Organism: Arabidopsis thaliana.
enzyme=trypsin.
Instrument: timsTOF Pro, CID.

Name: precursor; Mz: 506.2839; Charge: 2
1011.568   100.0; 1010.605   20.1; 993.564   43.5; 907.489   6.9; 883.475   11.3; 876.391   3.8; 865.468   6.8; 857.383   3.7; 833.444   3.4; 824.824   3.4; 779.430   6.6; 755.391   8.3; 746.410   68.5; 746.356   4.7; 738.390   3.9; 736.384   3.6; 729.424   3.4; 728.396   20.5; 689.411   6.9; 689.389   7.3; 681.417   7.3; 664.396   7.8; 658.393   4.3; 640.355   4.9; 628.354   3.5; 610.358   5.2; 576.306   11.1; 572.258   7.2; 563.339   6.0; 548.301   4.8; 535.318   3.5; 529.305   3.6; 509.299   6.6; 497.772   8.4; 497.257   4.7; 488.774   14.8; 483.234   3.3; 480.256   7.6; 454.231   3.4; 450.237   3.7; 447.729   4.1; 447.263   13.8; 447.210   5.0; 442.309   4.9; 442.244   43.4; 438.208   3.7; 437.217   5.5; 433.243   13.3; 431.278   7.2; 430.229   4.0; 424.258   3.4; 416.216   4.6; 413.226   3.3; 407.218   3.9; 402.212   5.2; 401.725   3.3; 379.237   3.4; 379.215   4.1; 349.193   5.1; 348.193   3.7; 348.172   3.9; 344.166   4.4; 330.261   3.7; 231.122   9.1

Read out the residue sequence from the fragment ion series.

Precursor neutral mass is 1010.553 Da (m/z 506.2839, charge state 2+).

y ions in order from the C-terminus, measured from water plus a proton (19.018):
y ion 348.193: +329.175 = unidentified residues
y ion 447.263: +99.070 = V
y ion 576.306: +129.043 = E
y ion 689.389: +113.083 = L/I
y ion 746.410: +57.021 = G
y ion 883.475: +137.065 = H
The last y ion falls 128.09 short of MH+, which corresponds to K

In the b series, reading runs from the N-terminus and begins at a proton (1.007):
b ion 664.396: +663.389 = unidentified residues
b ion 865.468: +201.072 = maybe N + S; order not shown
Delta mass, final b ion to full peptide (MH+ minus water): 128.08 = K

Result: KHGLEV[201.072]K, incomplete where a mass is shown. Leu and Ile weigh the same, so both are written L.

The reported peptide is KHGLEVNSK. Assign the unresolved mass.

NS weighs 201.075, for the gap of 201.072.
Whole peptide: calculated 1010.551 Da, measured 1010.553.

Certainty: 99%
Annotation:
348.193	y3
447.263	y4
576.306	y5
689.389	y6
746.410	y7
883.475	y8
442.244	y8^2
664.396	b6
865.468	b8
433.243	b8^2
430.229	y4-NH3
728.396	y7-H2O
497.772	parent-NH3^2
1011.568	parent
437.217	int(HGLE)